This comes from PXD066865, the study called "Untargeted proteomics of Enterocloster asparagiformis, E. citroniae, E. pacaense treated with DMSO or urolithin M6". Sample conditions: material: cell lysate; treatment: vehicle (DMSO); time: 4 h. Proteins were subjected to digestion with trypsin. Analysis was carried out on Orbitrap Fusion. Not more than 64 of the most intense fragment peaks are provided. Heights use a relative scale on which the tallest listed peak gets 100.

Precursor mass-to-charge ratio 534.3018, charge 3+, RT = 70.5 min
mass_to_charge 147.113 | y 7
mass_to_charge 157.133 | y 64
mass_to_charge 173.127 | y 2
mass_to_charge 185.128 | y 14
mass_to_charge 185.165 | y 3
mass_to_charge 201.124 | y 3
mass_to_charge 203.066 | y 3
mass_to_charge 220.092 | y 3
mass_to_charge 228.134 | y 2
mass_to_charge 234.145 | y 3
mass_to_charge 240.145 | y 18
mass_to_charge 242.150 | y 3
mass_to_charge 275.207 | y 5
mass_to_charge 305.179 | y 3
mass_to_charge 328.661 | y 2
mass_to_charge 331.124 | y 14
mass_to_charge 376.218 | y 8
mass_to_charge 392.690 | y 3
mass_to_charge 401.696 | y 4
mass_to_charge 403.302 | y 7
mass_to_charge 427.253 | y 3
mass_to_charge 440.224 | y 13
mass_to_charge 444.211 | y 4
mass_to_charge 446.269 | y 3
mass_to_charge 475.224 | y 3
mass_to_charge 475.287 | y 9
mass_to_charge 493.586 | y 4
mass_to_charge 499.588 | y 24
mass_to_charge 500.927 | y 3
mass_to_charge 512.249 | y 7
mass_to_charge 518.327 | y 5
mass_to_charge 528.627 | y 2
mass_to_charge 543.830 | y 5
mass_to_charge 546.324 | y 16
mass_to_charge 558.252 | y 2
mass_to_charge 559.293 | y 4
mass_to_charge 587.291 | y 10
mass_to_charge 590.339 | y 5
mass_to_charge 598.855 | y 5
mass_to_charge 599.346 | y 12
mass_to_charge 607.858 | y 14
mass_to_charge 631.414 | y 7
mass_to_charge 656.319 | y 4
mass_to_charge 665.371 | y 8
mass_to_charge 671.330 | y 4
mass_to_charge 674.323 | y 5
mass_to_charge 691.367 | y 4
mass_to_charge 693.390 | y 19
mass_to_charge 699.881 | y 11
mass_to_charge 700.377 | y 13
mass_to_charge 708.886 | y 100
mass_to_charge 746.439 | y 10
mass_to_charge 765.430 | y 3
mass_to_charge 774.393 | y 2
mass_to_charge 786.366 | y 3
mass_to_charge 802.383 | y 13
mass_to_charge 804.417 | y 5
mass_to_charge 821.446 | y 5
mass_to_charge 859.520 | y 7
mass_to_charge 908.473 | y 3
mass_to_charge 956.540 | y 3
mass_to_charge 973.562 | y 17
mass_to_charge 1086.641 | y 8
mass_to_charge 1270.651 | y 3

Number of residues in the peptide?
Length: 14 residues.

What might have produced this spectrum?
- AISDQLNLDIDKKK (0.99)

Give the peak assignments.
147.113 -> y1, 275.207 -> y2, 403.302 -> y3, 518.327 -> y4, 631.414 -> y5, 746.439 -> y6, 859.520 -> y7, 973.562 -> y8, 1086.641 -> y9, 543.830 -> y9²⁺, 607.858 -> y10²⁺, 665.371 -> y11²⁺, 708.886 -> y12²⁺, 765.430 -> y13²⁺, 185.128 -> b2, 956.540 -> y8-NH3, 598.855 -> y10-H2O²⁺, 599.346 -> y10-NH3²⁺, 699.881 -> y12-H2O²⁺, 700.377 -> y12-NH3²⁺, 157.133 -> a2, 528.627 -> parent-NH3³⁺, 173.127 -> IS-CO internal, 201.124 -> IS internal, 203.066 -> SD internal, 228.134 -> LN internal, 242.150 -> QL internal, 331.124 -> SDQ internal, 444.211 -> ISDQ internal